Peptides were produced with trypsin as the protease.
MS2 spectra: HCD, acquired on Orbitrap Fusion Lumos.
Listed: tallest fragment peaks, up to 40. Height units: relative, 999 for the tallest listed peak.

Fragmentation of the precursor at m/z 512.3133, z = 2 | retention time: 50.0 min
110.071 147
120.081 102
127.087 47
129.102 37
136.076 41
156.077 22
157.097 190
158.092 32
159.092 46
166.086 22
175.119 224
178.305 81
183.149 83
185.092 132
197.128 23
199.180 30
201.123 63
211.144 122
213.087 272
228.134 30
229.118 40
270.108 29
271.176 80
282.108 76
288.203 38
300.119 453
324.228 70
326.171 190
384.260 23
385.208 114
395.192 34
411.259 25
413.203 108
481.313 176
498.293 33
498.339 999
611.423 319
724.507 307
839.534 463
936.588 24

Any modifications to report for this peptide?
The answer is no.

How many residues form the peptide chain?
9 residues long.

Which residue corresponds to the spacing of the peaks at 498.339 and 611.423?
The gap amounts to 113.084; the matching residue is leucine or isoleucine (L/I) at residue mass 113.084.

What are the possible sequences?
SPDLIPLLR [firm]

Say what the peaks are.
| m/z | ion |
|---|---|
| 175.119 | y1 |
| 288.203 | y2 |
| 498.339 | y4 |
| 611.423 | y5 |
| 724.507 | y6 |
| 839.534 | y7 |
| 936.588 | y8 |
| 185.092 | b2 |
| 300.119 | b3 |
| 413.203 | b4 |
| 158.092 | y1-NH3 |
| 271.176 | y2-NH3 |
| 384.260 | y3-NH3 |
| 481.313 | y4-NH3 |
| 282.108 | b3-H2O |
| 395.192 | b4-H2O |
| 157.097 | a2 |
| 385.208 | a4 |
| 183.149 | internal IP-CO |
| 201.123 | internal DL-CO |
| 211.144 | internal IP |
| 213.087 | internal PD |
| 229.118 | internal DL |
| 324.228 | internal LIP |
| 326.171 | internal PDL |

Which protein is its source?
protein O-GlcNAcase (O3P69_012275, A0AAW0TCE3), residues 264 to 272.

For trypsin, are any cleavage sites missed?
It has none.